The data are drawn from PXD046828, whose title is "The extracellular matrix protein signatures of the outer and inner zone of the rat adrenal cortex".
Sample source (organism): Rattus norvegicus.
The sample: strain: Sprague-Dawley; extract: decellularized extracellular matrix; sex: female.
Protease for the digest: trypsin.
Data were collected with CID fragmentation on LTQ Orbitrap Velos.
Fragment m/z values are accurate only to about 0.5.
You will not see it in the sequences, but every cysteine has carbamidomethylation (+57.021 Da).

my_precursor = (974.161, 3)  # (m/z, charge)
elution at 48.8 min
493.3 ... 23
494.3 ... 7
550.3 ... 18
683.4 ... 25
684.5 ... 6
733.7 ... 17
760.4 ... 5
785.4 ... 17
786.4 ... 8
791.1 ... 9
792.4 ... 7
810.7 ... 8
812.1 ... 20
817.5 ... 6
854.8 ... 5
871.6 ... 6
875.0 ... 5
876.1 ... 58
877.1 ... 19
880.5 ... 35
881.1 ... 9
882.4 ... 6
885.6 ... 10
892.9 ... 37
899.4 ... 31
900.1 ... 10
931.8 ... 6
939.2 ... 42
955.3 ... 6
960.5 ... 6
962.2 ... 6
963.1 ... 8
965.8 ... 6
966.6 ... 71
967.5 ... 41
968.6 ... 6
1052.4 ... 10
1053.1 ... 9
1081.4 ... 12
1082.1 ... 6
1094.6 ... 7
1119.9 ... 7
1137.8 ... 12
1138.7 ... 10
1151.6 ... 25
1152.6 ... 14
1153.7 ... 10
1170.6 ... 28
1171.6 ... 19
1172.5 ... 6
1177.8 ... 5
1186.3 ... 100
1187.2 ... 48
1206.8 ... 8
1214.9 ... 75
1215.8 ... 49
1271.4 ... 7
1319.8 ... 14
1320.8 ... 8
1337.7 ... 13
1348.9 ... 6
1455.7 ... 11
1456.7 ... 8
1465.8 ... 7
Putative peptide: GPAGPIGPP[Oxidation]GPAGQP[Oxidation]GDKGEGGAP[Oxidation]GLP[Oxidation]GIAGPR
Confidence: medium, 65%
Lower-ranked matches: something else, very low, 35%
Precursor neutral mass: 2919.461 Da
Fragment matches: 493.3 b6 | 494.3 b6 isotope | 550.3 b7 | 683.4 y7 | 684.5 y7 isotope | 733.7 y16^2 | 760.4 b9 | 791.1 y17^2 | 792.4 b18^2 | 812.1 b19-H2O^2 | 817.5 b10 | 876.1 y19^2 | 880.5 y29^3 | 885.6 b20^2 | 899.4 y30^3 | 966.6 y10 | 967.5 y10 isotope | 1052.4 y23^2 | 1081.4 y24^2 | 1094.6 y12 | 1137.8 y25^2 | 1151.6 y13 | 1170.6 b14 | 1171.6 b14 isotope | 1186.3 y26^2 | 1214.9 y27^2 | 1271.4 y28^2 | 1319.8 y29^2 | 1337.7 y15 | 1455.7 b17 | 1456.7 b17 isotope | 1465.8 y16